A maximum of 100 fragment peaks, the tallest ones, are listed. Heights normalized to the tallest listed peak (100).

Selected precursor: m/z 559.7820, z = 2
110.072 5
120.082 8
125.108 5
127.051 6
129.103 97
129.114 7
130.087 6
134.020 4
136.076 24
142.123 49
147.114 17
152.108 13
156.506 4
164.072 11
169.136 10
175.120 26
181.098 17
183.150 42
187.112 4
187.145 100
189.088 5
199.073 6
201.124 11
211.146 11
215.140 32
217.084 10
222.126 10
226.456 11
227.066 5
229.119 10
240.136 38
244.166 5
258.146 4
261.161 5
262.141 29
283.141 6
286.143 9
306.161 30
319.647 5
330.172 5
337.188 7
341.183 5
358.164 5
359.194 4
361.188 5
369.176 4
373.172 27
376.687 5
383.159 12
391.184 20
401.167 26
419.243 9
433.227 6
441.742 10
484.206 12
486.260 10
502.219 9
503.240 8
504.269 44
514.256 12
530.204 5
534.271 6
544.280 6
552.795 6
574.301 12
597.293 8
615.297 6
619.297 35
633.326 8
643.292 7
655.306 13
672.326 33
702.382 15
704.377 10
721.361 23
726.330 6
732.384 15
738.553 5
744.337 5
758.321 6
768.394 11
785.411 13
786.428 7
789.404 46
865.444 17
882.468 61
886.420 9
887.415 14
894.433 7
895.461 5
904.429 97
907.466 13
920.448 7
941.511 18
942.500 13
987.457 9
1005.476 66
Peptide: ITN[Deamidated]GLDLEDK
Match probability: 99%
Modified residues: deamidation on N3 | Monoisotopic mass: 1117.5503 Da | Precursor mass error: -0.7 ppm | Order not fixed by the main ion series: none
Peak annotations: a2 = 187.145 | y8 = 904.429 | y1-H2O = 129.103 | y9 = 1005.476 | y7 = 789.404 | y4 = 504.269 | y5 = 619.297 | b2 = 215.140 | y2 = 262.141 | y3-H2O = 373.172 | internal N[Deamidated]GLD = 401.167 | y3 = 391.184 | y1 = 147.114 | y6 = 732.384 | y4-H2O = 486.260 | y8-H2O = 886.420 | internal N[Deamidated]GL = 286.143 | b6-H2O = 597.293 | y9²⁺ = 503.240 | y1-NH3 = 130.087 | b6 = 615.297 | b3 = 330.172 | internal DLE = 358.164 | b4-H2O = 369.176

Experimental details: Proteolysis: trypsin. Fragmented using HCD.